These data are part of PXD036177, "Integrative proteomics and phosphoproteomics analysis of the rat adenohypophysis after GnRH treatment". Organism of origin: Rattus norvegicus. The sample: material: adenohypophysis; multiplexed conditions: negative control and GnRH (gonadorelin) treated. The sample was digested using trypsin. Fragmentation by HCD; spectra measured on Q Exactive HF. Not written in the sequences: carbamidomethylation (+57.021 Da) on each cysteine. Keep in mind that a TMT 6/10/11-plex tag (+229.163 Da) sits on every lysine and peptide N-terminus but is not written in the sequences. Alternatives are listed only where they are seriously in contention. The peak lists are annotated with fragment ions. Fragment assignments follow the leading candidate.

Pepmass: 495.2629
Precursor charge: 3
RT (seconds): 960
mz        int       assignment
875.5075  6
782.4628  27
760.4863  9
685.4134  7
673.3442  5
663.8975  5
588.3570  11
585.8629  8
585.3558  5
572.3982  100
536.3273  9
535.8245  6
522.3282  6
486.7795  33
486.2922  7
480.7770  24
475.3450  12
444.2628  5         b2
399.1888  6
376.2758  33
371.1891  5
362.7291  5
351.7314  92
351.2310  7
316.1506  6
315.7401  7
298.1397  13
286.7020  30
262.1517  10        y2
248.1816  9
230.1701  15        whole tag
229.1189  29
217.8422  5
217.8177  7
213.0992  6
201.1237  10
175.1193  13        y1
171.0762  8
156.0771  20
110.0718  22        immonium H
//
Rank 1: DVISTPHQDSR, probability 0.60